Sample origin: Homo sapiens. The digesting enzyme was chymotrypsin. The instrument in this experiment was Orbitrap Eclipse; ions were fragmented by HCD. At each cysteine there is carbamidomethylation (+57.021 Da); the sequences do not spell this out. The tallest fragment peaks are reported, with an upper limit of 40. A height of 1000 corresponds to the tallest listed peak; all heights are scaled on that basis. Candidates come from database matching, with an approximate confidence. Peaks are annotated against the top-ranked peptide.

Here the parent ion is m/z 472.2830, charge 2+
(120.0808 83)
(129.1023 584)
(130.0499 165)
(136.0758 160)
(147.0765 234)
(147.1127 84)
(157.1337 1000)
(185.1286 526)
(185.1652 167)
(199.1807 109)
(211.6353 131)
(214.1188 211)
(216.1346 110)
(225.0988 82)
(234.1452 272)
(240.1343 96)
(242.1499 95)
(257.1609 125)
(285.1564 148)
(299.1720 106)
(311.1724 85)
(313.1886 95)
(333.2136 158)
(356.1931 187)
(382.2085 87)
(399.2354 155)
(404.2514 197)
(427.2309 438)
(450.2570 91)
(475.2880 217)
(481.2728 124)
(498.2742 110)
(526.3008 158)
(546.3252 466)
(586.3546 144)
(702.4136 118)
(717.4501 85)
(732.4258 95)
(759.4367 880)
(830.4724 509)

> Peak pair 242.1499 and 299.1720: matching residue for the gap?
Taking the difference yields 57.0221, in agreement with glycine (G), residue mass 57.0215.

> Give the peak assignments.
{"147.11": "y1", "234.15": "y2", "333.21": "y3", "404.25": "y4", "475.29": "y5", "546.33": "y6", "702.41": "y8", "759.44": "y9", "830.47": "y10", "185.13": "b2", "242.15": "b3", "299.17": "b4", "129.10": "y1-H2O", "216.13": "y2-H2O", "157.13": "a2", "214.12": "int GGV", "285.16": "int AGGV", "313.19": "int VAAA"}

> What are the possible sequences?
1) LAGGVAAAVSK (prob. 99%)

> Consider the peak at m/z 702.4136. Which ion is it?
That's y8 at m/z 702.4136, in other words the last 8 residues (GVAAAVSK), charge 1+.

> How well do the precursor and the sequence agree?
Using the theoretical m/z of 472.2822, one obtains an error of +1.7 ppm.